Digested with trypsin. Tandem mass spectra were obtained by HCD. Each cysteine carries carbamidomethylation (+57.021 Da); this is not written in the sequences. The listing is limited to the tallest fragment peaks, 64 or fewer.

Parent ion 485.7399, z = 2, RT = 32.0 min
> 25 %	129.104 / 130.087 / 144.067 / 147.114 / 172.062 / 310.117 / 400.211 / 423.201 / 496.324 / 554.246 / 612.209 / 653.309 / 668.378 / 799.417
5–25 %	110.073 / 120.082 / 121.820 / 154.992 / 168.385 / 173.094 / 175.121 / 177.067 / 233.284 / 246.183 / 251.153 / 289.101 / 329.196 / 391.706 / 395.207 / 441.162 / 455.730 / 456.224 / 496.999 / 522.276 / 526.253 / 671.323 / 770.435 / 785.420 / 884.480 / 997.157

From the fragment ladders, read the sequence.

Given a precursor m/z of 485.7399 and a charge of 2+, the neutral mass equals 969.465 Da.

From a start of water plus a proton (19.018), the y ions read from the C-terminal end:
y1 147.114: +128.096 = K
y2 246.183: +99.069 = V
y4 496.324: +250.141 = a gap, perhaps H + L/I
y6 668.378: +172.054 = a gap, perhaps D + G
y7 799.417: +131.039 = M
Subtract the last y ion from the whole peptide (MH+): 171.06 = a gap, perhaps G + N

The b ions, taken from the N-terminus, build up from a proton (1.007):
b ion 172.062: +171.055 = a gap, perhaps G + N
b ion 612.209: +440.147 = an unassigned stretch
Going from the last b ion to the whole peptide (MH+ minus water): 340.25 = an unassigned stretch

Joining the ladders at b 612.209 and y 496.324: 137.05 = H
Joining the ladders at b 612.209 and y 246.183: 113.09 = L/I

Reading, N- to C-terminus: {171.055}M{172.054}HLVK (unresolved stretches are given as masses). Any L could be I.

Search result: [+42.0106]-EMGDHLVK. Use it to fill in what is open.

171.055 Da is [+42.0106]-E, whose residues add up to 171.053.
172.054 Da is GD, whose residues add up to 172.048.
Calculated mass 969.459 Da; observed 969.465 Da.

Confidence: 99%
Matched peaks: imm(H) at 110.073, y1-18 at 129.104, y1-17 at 130.087, a1 at 144.067, y1 at 147.114, b1 at 172.062, y2 at 246.183, internal HL at 251.153, internal GDH at 310.117, y7-17^2+ at 391.706, y7^2+ at 400.211, internal GDHL at 423.201, y4 at 496.324, b5 at 612.209, y6 at 668.378, y7 at 799.417